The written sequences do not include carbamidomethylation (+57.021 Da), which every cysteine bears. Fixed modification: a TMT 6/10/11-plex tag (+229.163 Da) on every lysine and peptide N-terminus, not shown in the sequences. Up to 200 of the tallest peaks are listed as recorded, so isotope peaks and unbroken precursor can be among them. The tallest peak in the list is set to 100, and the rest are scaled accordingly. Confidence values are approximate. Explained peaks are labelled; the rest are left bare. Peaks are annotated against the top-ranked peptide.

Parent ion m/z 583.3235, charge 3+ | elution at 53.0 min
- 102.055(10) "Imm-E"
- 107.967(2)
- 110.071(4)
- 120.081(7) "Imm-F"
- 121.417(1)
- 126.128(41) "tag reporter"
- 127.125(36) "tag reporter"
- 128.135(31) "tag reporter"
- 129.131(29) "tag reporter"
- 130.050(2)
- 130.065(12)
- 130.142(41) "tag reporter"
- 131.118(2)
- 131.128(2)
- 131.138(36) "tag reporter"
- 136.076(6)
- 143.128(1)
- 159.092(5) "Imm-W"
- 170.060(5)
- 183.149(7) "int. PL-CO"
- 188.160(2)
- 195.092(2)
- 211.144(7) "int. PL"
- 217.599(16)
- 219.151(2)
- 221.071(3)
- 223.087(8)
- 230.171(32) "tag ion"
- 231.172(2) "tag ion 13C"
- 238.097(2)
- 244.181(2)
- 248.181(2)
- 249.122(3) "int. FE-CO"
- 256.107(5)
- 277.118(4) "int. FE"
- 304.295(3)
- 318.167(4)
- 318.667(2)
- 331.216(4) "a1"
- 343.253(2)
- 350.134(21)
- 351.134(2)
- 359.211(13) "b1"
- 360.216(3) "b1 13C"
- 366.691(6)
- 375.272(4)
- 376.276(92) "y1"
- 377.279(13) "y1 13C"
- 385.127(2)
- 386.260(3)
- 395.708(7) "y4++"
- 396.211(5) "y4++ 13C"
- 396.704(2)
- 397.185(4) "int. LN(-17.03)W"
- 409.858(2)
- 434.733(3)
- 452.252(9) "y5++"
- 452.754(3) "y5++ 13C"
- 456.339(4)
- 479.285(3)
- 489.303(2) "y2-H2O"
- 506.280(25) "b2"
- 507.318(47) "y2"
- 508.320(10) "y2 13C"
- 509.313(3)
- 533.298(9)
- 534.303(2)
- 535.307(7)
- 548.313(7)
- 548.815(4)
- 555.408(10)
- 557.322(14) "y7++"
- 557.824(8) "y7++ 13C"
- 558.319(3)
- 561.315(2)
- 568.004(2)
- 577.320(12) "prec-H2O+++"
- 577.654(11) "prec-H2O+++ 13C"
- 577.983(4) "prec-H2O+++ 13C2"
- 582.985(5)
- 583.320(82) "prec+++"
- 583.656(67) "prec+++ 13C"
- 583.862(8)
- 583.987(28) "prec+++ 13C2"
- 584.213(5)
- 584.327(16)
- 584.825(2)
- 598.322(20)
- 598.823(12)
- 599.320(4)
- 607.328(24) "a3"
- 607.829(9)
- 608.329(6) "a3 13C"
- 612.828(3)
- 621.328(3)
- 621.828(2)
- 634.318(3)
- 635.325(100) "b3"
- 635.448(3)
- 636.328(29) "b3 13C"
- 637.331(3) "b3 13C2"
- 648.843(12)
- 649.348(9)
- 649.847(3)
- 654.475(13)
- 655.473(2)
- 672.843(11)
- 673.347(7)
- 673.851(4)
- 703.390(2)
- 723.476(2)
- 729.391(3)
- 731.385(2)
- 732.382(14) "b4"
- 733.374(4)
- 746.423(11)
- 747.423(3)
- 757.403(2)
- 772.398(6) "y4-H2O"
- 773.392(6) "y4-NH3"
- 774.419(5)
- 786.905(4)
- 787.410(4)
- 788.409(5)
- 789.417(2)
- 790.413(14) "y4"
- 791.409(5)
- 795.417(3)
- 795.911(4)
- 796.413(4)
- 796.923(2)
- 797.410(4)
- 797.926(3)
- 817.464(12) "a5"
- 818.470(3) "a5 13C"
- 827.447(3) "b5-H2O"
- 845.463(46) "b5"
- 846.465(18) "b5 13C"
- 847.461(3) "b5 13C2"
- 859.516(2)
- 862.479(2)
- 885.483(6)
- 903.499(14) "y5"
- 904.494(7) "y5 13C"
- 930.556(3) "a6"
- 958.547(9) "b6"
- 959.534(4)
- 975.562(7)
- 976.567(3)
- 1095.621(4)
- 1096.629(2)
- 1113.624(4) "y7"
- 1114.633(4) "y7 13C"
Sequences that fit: {"EFEPLLN(-17.03)WMK": "leaning, 75%", "none of these": "doubtful, 25%"}
Observed mass: 1746.949 Da

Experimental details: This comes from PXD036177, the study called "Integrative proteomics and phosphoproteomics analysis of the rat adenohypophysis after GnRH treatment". The sample derives from Rattus norvegicus. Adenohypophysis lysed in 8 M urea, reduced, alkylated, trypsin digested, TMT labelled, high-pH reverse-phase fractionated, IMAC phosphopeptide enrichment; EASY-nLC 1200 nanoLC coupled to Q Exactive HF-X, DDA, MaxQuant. The sample: material: adenohypophysis; multiplexed conditions: negative control and GnRH (gonadorelin) treated. enzyme=trypsin. How were the ions fragmented? By HCD.